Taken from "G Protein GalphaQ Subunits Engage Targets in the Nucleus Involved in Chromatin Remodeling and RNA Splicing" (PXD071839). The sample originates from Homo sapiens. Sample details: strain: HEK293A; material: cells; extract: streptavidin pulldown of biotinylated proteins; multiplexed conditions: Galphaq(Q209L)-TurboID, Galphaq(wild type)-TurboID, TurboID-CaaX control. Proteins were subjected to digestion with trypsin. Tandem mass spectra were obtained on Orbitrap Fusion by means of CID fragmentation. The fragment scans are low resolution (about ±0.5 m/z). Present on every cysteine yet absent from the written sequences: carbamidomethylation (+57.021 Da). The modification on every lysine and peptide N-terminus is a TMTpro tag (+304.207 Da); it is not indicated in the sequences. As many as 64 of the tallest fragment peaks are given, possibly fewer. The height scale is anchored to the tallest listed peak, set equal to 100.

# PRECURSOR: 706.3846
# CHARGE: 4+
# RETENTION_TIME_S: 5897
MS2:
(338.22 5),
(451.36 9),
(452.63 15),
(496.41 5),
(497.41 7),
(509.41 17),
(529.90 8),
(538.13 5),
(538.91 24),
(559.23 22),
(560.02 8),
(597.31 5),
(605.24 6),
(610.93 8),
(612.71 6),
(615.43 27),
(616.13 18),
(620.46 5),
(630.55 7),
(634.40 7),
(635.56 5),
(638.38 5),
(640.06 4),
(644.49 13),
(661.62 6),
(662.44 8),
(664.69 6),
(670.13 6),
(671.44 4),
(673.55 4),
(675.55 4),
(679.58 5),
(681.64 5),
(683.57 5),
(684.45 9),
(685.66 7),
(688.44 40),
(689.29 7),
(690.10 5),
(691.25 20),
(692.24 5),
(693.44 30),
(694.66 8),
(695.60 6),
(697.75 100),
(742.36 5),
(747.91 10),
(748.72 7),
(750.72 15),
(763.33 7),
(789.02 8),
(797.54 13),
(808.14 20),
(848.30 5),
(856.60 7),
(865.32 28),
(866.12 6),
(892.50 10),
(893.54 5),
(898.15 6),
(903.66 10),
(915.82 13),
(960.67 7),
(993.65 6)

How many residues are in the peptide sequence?
20 residues.

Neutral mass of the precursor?
2821.509 Da, found by subtracting 1.00728 from the m/z and multiplying the difference by 4.

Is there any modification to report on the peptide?
None.

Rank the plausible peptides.
EAEEETTNDNGVLVLEPARK - very strong, 99%

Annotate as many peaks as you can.
451.36 [y1] | 509.41 [y6^2+] | 615.43 [y8^2+] | 634.40 [b3] | 644.49 [y15^3+] | 662.44 [b9^2+] | 684.45 [y10-H2O^2+] | 693.44 [y10^2+] | 747.91 [b11^2+] | 750.72 [y11^2+] | 763.33 [b4] | 797.54 [b12^2+] | 808.14 [y12^2+] | 865.32 [y13^2+] | 892.50 [b5] | 893.54 [b5 isotope] | 903.66 [b14^2+] | 915.82 [y14^2+]